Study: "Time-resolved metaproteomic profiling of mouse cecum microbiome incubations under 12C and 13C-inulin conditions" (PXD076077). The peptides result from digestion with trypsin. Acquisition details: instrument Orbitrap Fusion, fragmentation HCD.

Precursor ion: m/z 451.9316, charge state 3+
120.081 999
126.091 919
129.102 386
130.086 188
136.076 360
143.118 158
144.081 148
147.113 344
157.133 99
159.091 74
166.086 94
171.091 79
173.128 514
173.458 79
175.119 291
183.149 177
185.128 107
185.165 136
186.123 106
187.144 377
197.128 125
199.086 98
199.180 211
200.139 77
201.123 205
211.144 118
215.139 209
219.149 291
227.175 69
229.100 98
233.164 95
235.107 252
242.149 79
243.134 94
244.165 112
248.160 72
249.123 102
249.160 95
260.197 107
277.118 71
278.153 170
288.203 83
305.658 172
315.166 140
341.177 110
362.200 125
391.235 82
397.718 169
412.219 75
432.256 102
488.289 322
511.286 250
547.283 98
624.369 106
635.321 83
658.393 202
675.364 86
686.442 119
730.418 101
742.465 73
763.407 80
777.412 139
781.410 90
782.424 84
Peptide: KADPVILEPIMK
Confidence: 0.95
Also possible: KADPVLLEPIMK, probability 0.05
These differ only by I and L, which have the same mass.
PTMs: none
Backbone bonds with an ion: 9 of 11
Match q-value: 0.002
Neutral mass: 1352.773 Da
Stretches of unproven order: K1-A2, L7-E8
Peak identities for the leading candidate:
120.081 999 unassigned
126.091 919 unassigned
129.102 386 y1-H2O
130.086 188 y1-NH3
136.076 360 unassigned
143.118 158 unassigned
144.081 148 unassigned
147.113 344 y1
157.133 99 unassigned
159.091 74 unassigned
166.086 94 unassigned
171.091 79 unassigned
173.128 514 unassigned
173.458 79 unassigned
175.119 291 unassigned
183.149 177 unassigned
185.128 107 unassigned
185.165 136 unassigned
186.123 106 unassigned
187.144 377 unassigned
197.128 125 unassigned
199.086 98 unassigned
199.180 211 unassigned
200.139 77 b2
201.123 205 unassigned
211.144 118 unassigned
215.139 209 unassigned
219.149 291 unassigned
227.175 69 unassigned
229.100 98 unassigned
233.164 95 unassigned
235.107 252 unassigned
242.149 79 unassigned
243.134 94 unassigned
244.165 112 unassigned
248.160 72 unassigned
249.123 102 unassigned
249.160 95 unassigned
260.197 107 unassigned
277.118 71 unassigned
278.153 170 y2
288.203 83 unassigned
305.658 172 unassigned
315.166 140 b3
341.177 110 unassigned
362.200 125 unassigned
391.235 82 y3
397.718 169 unassigned
412.219 75 b4
432.256 102 unassigned
488.289 322 y4
511.286 250 b5
547.283 98 unassigned
624.369 106 b6
635.321 83 unassigned
658.393 202 unassigned
675.364 86 unassigned
686.442 119 unassigned
730.418 101 y6
742.465 73 unassigned
763.407 80 unassigned
777.412 139 unassigned
781.410 90 unassigned
782.424 84 unassigned